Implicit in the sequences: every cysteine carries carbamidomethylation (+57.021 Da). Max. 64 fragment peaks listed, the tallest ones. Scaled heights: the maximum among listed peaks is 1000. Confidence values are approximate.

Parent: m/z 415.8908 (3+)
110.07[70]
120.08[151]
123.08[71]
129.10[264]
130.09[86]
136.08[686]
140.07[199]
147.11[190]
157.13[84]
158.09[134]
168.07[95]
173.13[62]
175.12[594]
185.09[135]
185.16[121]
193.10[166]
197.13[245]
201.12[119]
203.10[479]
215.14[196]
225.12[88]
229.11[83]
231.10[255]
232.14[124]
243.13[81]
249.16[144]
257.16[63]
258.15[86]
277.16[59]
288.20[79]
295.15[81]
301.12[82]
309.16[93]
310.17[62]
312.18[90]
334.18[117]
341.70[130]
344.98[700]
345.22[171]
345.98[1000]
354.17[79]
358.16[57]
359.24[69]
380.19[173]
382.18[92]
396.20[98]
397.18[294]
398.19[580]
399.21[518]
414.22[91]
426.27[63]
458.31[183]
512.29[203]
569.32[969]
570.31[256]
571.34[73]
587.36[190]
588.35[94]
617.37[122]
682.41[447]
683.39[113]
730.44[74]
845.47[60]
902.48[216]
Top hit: TELGYLGISHR
Chance of being right: 99%
Modified residues: none; Formula: C55H88N16O17; Mass error: -0.6 ppm; Intensity explained: 40%; Observed mass: 1244.651 Da
Ions assigned: y5 at 569.32, immonium Y at 136.08, y1 at 175.12, y3 at 399.21, a2 at 203.10, y6 at 682.41, b2 at 231.10, y8 at 902.48, y4 at 512.29, y1-NH3 at 158.09, y6++ at 341.70, LGY internal at 334.18, y2 at 312.18, GIS internal at 258.15, y2-NH3 at 295.15, immonium H at 110.07, y7 at 845.47

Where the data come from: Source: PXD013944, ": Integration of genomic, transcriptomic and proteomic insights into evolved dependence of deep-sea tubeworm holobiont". Metaproteomic profiling of the symbiont-bearing trophosome of a methane-seep tubeworm, integrated with symbiont genome and holobiont transcriptome data, to study host-symbiont interdependence. Trophosome tissue from three individuals served as replicates; there are no experimental treatment groups. Recorded for this sample: organism: Paraescarpia echinospica with endosymbiont; material: trophosome; setting: deep-sea cold seep. Proteins were subjected to digestion with trypsin. The experiment used LTQ Orbitrap as its mass spectrometer.